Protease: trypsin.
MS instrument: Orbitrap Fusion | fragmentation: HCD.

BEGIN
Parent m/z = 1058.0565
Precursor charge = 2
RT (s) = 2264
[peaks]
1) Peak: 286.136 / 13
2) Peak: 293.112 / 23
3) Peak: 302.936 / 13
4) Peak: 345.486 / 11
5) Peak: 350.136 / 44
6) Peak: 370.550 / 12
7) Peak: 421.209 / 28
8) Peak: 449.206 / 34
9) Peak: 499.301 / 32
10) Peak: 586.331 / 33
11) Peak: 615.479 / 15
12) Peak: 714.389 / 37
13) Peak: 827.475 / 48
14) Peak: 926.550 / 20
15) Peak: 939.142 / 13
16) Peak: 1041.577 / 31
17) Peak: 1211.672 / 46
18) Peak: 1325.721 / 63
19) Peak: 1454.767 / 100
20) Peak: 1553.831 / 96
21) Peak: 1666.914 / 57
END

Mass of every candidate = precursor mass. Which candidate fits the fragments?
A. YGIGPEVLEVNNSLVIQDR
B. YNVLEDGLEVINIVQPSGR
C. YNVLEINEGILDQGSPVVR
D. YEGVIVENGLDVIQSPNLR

D - YEGVIVENGLDVIQSPNLR.

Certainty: very high, 99%
Assigned peaks:
1454.767: y(13)
1553.831: y(14)
1325.721: y(12)
1666.914: y(15)
827.475: y(7)
1211.672: y(11)
350.136: b(3)
714.389: y(6)
449.206: b(4)
586.331: y(5)
499.301: y(4)
1041.577: y(9)
421.209: a(4)
293.112: b(2)
926.550: y(8)